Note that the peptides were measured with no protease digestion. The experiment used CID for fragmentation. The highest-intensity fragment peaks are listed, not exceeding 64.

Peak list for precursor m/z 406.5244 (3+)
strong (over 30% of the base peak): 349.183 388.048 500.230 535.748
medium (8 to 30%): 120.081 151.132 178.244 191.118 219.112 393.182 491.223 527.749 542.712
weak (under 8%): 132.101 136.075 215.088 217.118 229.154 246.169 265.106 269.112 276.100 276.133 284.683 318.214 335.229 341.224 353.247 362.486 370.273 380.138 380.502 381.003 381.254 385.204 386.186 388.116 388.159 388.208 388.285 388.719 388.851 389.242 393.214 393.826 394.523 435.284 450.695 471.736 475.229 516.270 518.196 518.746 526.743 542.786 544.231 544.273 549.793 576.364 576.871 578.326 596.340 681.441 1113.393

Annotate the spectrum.
500.230 [y8²⁺], 535.748 [y9²⁺], 191.118 [a2], 219.112 [b2], 393.182 [y6²⁺], 120.081 [immonium F], 491.223 [y8-H2O²⁺], 450.695 [y7²⁺], 526.743 [y9-H2O²⁺], 518.746 [b9²⁺], 136.075 [immonium Y], 269.112 [y2], 388.159 [y3-H2O], 475.229 [b8²⁺]

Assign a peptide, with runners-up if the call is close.
1) FAVDLEHHSY: 99%

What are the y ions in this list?
y2, y6, y7, y8 and y9.

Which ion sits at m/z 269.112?
m/z 269.112 corresponds to y2, i.e. the last 2 residues (SY), charge 1+.

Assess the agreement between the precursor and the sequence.
Against the calculated m/z of 406.5244, the error is +0.1 ppm.

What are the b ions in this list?
b2, b8 and b9.